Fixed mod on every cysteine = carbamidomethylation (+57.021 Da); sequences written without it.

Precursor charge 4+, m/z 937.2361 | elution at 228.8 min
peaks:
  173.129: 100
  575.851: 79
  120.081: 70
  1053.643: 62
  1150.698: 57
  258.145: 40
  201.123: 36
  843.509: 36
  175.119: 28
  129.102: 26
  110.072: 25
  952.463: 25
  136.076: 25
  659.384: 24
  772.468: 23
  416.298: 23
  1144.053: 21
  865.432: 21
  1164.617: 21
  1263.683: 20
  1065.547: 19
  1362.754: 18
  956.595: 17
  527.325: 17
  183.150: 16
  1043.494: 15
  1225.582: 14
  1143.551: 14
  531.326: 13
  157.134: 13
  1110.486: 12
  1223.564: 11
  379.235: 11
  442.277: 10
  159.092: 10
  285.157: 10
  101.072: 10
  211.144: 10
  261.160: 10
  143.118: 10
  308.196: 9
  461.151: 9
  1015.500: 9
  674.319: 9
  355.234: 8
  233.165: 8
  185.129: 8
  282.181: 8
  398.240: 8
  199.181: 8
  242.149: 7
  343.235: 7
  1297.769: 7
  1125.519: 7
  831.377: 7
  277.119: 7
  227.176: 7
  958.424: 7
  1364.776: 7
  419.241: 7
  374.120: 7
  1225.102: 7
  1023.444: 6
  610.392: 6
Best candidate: SLGLSDEEIVKFSEAEHWLDYFPPLAIQDLKR
P(correct): 0.90
Molecular formula: C173H261N41O52 | Theoretical neutral mass: 3744.9039 Da | Mass error: +3.0 ppm | Precursor neutral mass: 3744.915 Da
Labelled peaks:
175.12 → y1
416.30 → y3
531.33 → y4
659.38 → y5
772.47 → y6
843.51 → y7
956.60 → y8
1053.64 → y9
527.33 → y9²⁺
1150.70 → y10
575.85 → y10²⁺
1297.77 → y11
201.12 → b2
258.15 → b3
831.38 → b8
1143.55 → b20²⁺
173.13 → a2
157.13 → LA-CO internal
183.15 → PL-CO internal
185.13 → LA internal
211.14 → PL internal
242.15 → IQ internal
282.18 → PLA internal
308.20 → PPL internal
374.12 → DEE internal
379.24 → PPLA internal
461.15 → SDEE internal
101.07 → Q immonium
110.07 → H immonium
120.08 → F immonium
136.08 → Y immonium
159.09 → W immonium
1144.05 → b20²⁺+i
Probable co-eluting peptide: ILQGVVVVLSGFQNPFR/2 at m/z 937.04, with b2 227.18, b3 355.23, y3 419.24, b6 610.39, y7 865.43, y8 952.46, y9 1065.55, y10 1164.62, y11 1263.68, y12 1362.75

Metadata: In terms of species, the sample is from Homo sapiens. Sample conditions: strain: primary human umbilical vein endothelial cells (HUVEC); material: cells; extract: nuclear protein fraction; treatment: untreated control; method: Q Exactive, data-dependent label-free. Digestion was done with trypsin. Method used for fragmentation: HCD.